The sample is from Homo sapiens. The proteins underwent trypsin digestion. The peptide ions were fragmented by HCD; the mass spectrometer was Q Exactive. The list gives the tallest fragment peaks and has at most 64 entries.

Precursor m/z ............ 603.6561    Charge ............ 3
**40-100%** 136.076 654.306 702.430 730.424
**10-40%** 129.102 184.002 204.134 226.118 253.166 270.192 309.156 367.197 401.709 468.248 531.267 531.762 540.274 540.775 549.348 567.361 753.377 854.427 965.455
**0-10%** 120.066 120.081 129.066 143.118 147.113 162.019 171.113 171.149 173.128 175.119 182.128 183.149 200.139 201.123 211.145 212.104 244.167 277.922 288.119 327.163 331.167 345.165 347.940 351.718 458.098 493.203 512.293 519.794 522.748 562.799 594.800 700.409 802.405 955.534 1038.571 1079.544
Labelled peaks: 147.113 (y1); 204.134 (y2); 367.197 (y3); 468.248 (y4); 654.306 (y6); 753.377 (y7); 854.427 (y8); 1079.544 (y10); 540.274 (y10^2); 270.192 (b2); 567.361 (b5); 730.424 (b6); 955.534 (b8); 129.102 (y1-H2O); 965.455 (y9-NH3); 531.267 (y10-H2O^2); 531.762 (y10-NH3^2); 253.166 (b2-NH3); 175.119 (b3-H2O^2); 549.348 (b5-H2O); 1038.571 (b9-H2O); 519.794 (b9-H2O^2); 702.430 (a6); 173.128 (int(LS-CO)); 183.149 (int(PL-CO)); 201.123 (int(LS)); 211.145 (int(PL)); 226.118 (int(PQ)); 288.119 (int(GET)); 309.156 (int(PQT-H2O)); 327.163 (int(PQT)); 136.076 (Y immonium); 540.775 (y10^2 M+1)
Best candidate: LRPLSYPQTVGETYGK (confidence 99%)
Modified residues: none
Calculated mass: 1807.9468 Da
Bond coverage: 10 of 15
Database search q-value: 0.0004
From protein: Isoform B of Ras-related C3 botulinum toxin substrate 1 (RAC1, P63000-2)
Protein's organism: Homo sapiens
Residues the ladder does not order: L1-R2, P3-S5, P7-Q8, G11-E12